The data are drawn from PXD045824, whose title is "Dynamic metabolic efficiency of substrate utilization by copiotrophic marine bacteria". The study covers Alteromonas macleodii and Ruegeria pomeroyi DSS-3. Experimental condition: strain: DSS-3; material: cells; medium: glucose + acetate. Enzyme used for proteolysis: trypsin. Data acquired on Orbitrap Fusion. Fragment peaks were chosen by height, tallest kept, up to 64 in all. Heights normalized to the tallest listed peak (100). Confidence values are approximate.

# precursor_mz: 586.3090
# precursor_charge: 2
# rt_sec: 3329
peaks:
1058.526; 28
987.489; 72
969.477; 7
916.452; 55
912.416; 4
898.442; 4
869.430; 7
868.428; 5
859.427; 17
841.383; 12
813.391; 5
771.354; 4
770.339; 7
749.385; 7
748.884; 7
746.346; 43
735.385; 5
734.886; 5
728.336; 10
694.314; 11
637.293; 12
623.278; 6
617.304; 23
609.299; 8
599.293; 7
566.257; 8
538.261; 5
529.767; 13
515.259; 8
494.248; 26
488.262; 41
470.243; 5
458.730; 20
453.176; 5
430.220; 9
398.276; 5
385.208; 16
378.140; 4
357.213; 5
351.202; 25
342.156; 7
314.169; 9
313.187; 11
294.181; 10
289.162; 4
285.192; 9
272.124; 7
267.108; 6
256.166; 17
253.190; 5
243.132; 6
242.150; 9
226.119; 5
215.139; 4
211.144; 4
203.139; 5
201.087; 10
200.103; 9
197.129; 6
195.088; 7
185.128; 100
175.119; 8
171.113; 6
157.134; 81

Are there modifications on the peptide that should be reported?
No modifications to list.

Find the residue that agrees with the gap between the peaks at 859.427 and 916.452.
Here the gap is 57.025, a match for glycine (G) with its residue mass of 57.021.

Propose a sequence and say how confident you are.
* LAAGLEEHGFK 0.99

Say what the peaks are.
294.181 y2, 351.202 y3, 488.262 y4, 617.304 y5, 746.346 y6, 859.427 y7, 430.220 y7++, 916.452 y8, 458.730 y8++, 987.489 y9, 494.248 y9++, 1058.526 y10, 529.767 y10++, 185.128 b2, 256.166 b3, 313.187 b4, 599.293 y5-H2O, 728.336 y6-H2O, 898.442 y8-H2O, 969.477 y9-H2O, 157.134 a2, 285.192 a4, 171.113 internal GL, 195.088 internal HG, 200.103 internal AAG, 215.139 internal LE-CO, 242.150 internal AGL, 243.132 internal LE, 267.108 internal EH, 342.156 internal HGF, 453.176 internal EEHG

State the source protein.
Glycine dehydrogenase (decarboxylating) (gcvP, Q5LLG8, Ruegeria pomeroyi), residues 371 to 381.

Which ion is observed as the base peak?
The peak at m/z 185.128 is the ion b2, which here means the first 2 residues (LA), charge 1+.